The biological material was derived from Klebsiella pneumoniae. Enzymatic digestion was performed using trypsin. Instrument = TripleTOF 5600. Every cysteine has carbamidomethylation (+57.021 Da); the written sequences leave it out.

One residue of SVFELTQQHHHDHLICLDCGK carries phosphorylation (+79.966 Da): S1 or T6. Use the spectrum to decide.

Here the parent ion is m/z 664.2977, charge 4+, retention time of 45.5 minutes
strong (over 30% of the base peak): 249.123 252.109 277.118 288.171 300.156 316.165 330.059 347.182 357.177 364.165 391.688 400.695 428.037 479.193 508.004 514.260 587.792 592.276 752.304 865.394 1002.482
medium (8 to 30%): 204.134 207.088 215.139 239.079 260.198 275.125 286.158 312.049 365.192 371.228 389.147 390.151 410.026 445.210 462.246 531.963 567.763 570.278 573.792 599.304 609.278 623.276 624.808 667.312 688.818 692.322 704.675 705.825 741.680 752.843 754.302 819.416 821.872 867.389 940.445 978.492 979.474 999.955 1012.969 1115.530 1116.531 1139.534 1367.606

The modification sits at S1, so the peptide is S[+79.9663]VFELTQQHHHDHLICLDCGK. Take y17+++ at 704.675 and y16++ at 999.955: this evidence fits S1 and not T6.

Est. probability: 98%
Marked peaks: 204.13 (y2+) | 364.17 (y3+) | 479.19 (y4+) | 592.28 (y5+) | 752.30 (y6+) | 865.39 (y7+) | 1115.53 (y9+) | 1367.61 (y11+) | 752.84 (y12++) | 999.96 (y16++) | 704.68 (y17+++) | 316.17 (b3-H3PO4+) | 445.21 (b4-H3PO4+) | 239.08 (a2+) | 389.15 (internal CLD) | 390.15 (internal HHD)